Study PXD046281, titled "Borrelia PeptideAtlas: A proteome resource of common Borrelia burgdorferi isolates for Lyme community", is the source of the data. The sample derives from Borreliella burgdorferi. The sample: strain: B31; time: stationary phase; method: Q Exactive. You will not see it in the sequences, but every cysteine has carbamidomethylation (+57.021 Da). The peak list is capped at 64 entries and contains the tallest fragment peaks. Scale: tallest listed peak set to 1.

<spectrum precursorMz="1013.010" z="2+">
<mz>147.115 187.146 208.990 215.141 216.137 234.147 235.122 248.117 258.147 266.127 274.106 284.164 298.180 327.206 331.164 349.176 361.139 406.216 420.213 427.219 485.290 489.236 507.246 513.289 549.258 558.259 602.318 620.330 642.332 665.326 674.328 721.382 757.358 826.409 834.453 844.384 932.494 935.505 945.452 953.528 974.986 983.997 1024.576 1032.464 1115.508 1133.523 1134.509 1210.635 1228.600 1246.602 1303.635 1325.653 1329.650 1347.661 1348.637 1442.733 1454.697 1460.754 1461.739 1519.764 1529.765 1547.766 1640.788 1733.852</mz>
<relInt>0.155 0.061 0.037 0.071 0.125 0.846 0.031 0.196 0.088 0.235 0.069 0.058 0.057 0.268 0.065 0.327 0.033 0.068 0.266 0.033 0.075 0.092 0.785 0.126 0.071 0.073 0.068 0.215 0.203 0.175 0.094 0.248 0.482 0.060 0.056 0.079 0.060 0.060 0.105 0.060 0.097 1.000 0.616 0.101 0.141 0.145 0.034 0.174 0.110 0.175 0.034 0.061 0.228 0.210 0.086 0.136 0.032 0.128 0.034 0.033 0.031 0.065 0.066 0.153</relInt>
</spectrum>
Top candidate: no peptide assigned